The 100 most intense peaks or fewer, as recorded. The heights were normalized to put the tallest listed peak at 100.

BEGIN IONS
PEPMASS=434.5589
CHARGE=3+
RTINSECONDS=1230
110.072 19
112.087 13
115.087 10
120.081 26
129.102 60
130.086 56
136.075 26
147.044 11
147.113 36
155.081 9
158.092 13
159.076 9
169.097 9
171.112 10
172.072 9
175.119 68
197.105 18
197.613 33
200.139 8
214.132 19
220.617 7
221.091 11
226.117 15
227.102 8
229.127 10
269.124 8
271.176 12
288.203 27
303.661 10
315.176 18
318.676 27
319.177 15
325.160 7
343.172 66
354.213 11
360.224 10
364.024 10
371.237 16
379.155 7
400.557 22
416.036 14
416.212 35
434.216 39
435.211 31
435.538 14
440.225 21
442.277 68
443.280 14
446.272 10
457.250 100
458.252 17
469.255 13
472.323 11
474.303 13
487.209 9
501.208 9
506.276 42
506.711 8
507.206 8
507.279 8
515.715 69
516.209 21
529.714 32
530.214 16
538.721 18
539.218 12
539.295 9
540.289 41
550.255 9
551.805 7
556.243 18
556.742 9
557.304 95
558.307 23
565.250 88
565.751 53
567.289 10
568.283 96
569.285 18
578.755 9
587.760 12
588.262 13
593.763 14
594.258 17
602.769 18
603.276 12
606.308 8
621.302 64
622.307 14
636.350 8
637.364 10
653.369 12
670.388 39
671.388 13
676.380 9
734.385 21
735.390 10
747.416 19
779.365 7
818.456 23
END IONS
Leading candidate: GREPQLDAM(+15.99)LR 99%
Molecular formula: C53H92N18O18S; Mass error: -0.7 ppm; Matched intensity: 39%; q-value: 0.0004; Measured neutral mass: 1300.655 Da
Annotated peaks:
568.28 b5
557.30 y5-CH4SO
175.12 y1
442.28 y4-CH4SO
343.17 b3
621.30 y5
506.28 y4
540.29 a5
670.39 y6-CH4SO
288.20 y2
558.31 y5-CH4SO+i
734.39 y6
440.23 b4
214.13 b2
569.29 b5+i
197.11 b2-NH3
315.18 a3
371.24 y3-CH4SO
622.31 y5+i
443.28 y4-CH4SO+i
671.39 y6-CH4SO+i
112.09 R-NH3 immonium
158.09 y1-NH3
271.18 y2-NH3
735.39 y6+i
507.28 y4+i
779.37 b7-NH3
220.62 b4(2+)
325.16 b3-H2O

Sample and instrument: Digestion was done with trypsin. Acquired on Q Exactive with HCD.